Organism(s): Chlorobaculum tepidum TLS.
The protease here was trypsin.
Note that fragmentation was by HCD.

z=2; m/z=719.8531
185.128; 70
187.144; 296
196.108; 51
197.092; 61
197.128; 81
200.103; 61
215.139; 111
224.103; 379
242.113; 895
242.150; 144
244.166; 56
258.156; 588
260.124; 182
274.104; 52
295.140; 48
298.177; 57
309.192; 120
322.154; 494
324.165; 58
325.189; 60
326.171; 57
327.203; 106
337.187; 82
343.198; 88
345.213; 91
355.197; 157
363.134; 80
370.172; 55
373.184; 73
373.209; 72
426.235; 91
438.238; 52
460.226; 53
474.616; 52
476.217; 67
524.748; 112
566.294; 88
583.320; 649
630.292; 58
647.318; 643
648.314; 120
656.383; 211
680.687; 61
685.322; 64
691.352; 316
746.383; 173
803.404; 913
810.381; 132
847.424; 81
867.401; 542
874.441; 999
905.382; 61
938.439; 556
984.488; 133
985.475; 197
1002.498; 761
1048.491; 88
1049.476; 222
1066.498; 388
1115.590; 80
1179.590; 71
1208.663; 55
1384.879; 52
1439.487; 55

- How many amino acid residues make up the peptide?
  13 residues in total.

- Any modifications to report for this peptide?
  Affirmative: oxidation on M12.

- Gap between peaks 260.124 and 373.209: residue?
  Subtraction gives 113.085, which matches the residue mass of leucine or isoleucine (L/I) (113.084).

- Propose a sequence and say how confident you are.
  - GTTIQAGYPLDM[Oxidation]R: 0.99

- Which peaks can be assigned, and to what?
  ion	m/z
y2	322.154
y5	647.318
y6	810.381
y7	867.401
y8	938.439
y9	1066.498
y10	1179.590
b3	260.124
b4	373.209
y2-CH4SO	258.156
y3-CH4SO	373.184
y5-CH4SO	583.320
y5-NH3	630.292
y6-CH4SO	746.383
y7-CH4SO	803.404
y8-CH4SO	874.441
y9-CH4SO	1002.498
y9-H2O	1048.491
y9-NH3	1049.476
y9-H2O²⁺	524.748
y10-CH4SO	1115.590
b3-H2O	242.113
b4-H2O	355.197
a4	345.213
internal-TIQ-H2O	325.189
internal-PLD	326.171
internal-TIQ	343.198